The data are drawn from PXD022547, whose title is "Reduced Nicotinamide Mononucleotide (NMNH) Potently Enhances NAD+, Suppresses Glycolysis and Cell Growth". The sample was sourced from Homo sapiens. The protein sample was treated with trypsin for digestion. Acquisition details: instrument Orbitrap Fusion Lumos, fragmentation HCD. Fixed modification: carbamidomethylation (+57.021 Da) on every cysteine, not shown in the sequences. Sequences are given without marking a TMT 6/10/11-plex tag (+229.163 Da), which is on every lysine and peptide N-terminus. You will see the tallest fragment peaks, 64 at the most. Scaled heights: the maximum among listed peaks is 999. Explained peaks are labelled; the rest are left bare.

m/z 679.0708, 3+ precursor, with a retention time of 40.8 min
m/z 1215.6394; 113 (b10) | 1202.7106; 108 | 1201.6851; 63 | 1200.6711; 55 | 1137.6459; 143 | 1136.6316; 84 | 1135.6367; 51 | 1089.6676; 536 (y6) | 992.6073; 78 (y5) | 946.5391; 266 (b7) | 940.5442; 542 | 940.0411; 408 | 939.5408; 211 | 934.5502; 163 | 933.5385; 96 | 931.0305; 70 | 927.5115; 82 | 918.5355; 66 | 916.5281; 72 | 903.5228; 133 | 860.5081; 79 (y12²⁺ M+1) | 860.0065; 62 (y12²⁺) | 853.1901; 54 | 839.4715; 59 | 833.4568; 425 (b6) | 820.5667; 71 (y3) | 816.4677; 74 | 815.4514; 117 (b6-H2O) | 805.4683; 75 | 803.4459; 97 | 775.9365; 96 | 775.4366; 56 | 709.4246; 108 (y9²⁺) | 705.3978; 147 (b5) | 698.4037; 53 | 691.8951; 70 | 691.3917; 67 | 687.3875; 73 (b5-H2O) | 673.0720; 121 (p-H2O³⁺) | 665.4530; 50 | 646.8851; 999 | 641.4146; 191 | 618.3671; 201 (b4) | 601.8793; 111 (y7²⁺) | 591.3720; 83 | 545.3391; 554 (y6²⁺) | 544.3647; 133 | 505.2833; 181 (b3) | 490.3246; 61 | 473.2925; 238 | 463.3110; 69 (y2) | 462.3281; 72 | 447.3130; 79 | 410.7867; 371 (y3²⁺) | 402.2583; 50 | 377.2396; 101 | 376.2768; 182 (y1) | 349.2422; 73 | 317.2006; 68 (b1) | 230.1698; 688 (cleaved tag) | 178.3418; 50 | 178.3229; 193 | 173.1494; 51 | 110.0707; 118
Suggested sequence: SSTLSQLPGDKSK (99%)
Modifications: only the fixed ones; Calculated mass: 2034.1930 Da; Share of listed intensity explained: 45%; Backbone bonds with an ion: 10 of 12; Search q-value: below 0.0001; Protein match: C-Jun-amino-terminal kinase-interacting protein 4 (SPAG9, O60271); Residues: 593-605; Species: Homo sapiens